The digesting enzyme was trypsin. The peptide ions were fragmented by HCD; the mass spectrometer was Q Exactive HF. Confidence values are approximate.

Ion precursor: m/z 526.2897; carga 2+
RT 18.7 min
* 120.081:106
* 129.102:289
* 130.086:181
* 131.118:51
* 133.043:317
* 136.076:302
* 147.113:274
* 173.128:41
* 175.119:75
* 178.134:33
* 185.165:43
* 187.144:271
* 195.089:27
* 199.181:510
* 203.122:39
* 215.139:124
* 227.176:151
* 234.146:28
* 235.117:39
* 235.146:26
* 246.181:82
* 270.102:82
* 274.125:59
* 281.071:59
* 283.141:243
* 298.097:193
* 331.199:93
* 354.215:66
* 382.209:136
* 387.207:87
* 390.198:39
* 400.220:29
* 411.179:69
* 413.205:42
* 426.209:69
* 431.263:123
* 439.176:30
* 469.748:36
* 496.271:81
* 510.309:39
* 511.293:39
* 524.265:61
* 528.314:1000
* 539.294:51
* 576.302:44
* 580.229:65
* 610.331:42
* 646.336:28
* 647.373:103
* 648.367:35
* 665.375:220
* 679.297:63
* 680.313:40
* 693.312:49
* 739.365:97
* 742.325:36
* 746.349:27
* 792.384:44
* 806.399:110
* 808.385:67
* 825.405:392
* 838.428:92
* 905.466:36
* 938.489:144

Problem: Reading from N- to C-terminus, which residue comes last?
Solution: Lysine, written K.

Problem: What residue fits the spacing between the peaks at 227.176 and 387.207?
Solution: The spacing of 160.031 matches cysteine (C) with carbamidomethylation, whose residue mass is 160.031.

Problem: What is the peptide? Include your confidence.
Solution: ILC[Carbamidomethyl]HPGQVK, 0.99

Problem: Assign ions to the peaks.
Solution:
y1-H2O: 129.102
y1-NH3: 130.086
immonium C(cam): 133.043
y1: 147.113
a2: 199.181
b2: 227.176
int. HP: 235.117
y2: 246.181
int. C[Carbamidomethyl]H-CO: 270.102
int. LC[Carbamidomethyl]: 274.125
int. PGQ: 283.141
int. C[Carbamidomethyl]H: 298.097
int. PGQV: 382.209
b3: 387.207
int. LC[Carbamidomethyl]H: 411.179
y7(2+): 413.205
y4: 431.263
y8(2+): 469.748
a4: 496.271
y5-NH3: 511.293
b4: 524.265
y5: 528.314
y6: 665.375
b7: 806.399
y7-NH3: 808.385
y7: 825.405
b8: 905.466
y8: 938.489

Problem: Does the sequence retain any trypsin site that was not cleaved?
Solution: No, none.

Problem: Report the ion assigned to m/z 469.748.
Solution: m/z 469.748: y8(2+), the last 8 residues (LCHPGQVK), charge 2+.